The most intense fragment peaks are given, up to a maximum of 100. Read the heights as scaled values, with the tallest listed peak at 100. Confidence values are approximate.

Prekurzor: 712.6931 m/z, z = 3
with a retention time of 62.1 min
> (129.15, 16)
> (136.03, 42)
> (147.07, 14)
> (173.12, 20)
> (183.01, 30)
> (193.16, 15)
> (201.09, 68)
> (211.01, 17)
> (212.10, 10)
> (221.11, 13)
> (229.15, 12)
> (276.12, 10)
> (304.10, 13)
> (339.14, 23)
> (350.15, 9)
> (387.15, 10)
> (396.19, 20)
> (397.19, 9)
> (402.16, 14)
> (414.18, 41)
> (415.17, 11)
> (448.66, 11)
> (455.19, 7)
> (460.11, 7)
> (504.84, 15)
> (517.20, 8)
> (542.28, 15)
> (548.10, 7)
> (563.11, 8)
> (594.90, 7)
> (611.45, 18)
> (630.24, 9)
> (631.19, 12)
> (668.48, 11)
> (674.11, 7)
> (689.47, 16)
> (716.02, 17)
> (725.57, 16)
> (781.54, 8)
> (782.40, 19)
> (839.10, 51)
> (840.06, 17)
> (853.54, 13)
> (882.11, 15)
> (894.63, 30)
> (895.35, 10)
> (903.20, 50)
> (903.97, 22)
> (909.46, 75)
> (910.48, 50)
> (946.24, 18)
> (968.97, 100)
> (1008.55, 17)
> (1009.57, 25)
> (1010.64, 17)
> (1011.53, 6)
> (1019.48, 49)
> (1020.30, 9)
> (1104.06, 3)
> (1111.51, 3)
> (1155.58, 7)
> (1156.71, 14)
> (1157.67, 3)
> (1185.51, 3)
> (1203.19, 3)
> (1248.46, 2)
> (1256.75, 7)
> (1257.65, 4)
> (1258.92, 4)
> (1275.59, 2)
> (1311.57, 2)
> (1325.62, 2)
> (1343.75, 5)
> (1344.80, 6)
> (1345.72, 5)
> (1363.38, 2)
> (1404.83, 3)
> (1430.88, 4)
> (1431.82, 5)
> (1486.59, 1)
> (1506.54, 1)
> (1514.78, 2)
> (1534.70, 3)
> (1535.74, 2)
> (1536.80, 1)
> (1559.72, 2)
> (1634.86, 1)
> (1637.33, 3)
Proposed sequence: EVQGYESSTFVGYFKPGIK
How sure: 99%
Alternative assignments: -
Chemical formula: C100H146N22O30 | Mass error: -0.0 ppm | Share of listed intensity explained: 35% | Cleavages seen: 11 of 18 | Taxon: Xenopus laevis | Neutral mass: 2135.057 Da | Stretches of unproven order: E1-V2, Q3-Y5, G12-Y13, K15-I18
Ions assigned: 129.15 y(1)-H2O, 136.03 Imm-Y, 147.07 y(1), 201.09 a(2), 211.01 b(2)-H2O, 229.15 b(2), 339.14 b(3)-H2O, 396.19 b(4)-H2O or y(4)-H2O, 414.18 y(4) or b(4), 448.66 y(12)+++, 455.19 y(8)++, 504.84 y(9)++, 542.28 y(5), 689.47 y(6), 716.02 y(13)++, 909.46 y(8), 1008.55 y(9), 1111.51 b(10)-NH3, 1155.58 y(10), 1256.75 y(11), 1257.65 y(11) 13C, 1343.75 y(12), 1430.88 y(13), 1559.72 y(14)

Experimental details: The sample was taken from Xenopus laevis. Recorded for this sample: material: egg extract; extract: biotinylated H3.3 N-terminal tail peptide pull-down, streptavidin beads. Enzyme: trypsin. The fragmentation method was HCD, and the measurements were made on Orbitrap Fusion. Fragments were measured at unit resolution, so match them within 0.5 m/z.